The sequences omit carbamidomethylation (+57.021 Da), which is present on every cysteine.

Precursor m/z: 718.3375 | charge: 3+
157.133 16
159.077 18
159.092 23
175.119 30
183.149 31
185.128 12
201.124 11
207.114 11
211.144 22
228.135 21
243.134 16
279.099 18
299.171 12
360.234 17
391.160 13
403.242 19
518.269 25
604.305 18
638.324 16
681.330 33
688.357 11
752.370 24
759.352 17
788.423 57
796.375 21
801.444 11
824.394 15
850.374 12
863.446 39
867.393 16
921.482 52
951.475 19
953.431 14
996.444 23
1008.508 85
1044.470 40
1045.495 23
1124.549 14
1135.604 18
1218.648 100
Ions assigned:
y1	175.119
y3	403.242
y4	518.269
y5	681.330
y6	752.370
b6	759.352
y7-17	850.374
y7	867.393
y8	996.444
Matches:
  VLDHM[+15.9949]FLDGLEDAYDK[+43.0058]GR, probability 85%
Precursor error: +0.5 ppm
Explained intensity: 20%
Stretches of unproven order: V1-F6, L7-L10, K16-G17

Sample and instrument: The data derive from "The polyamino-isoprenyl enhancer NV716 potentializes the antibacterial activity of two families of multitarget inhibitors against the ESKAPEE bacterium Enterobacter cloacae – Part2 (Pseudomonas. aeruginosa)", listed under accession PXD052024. The origin of the sample is Pseudomonas aeruginosa BWHPSA046. The peptides come from proteins digested with trypsin. Instrument for these spectra: Q Exactive Plus. The software merged each recognised isotope cluster into one peak at charge 1.